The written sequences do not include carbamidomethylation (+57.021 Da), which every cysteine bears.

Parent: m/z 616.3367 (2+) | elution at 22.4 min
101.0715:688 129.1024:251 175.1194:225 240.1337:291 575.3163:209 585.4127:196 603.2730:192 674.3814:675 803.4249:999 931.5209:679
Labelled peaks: 101.0715: imm. Q, 175.1194: y1, 575.3163: y5, 674.3814: y6, 803.4249: y7, 931.5209: y8
Sequences that fit:
- TAQKEVSALER	0.99
Modifications: none; Calculated monoisotopic mass: 1230.6568 Da; Mass error: +1.6 ppm; Explained intensity: 79%; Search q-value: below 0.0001; Order not fixed by the main ion series: T1-Q3, S7-E10

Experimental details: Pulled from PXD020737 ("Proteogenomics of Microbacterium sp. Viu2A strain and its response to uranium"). This one is from Microbacterium sp. Proteins separated briefly by SDS-PAGE, excised as polyacrylamide bands, trypsin-digested; peptides analysed by nanoLC-MS/MS on a Q Exactive HF with a 180-min gradient. Recorded for this sample: strain: Viu2A. Enzyme: trypsin. Spectra from Q Exactive HF.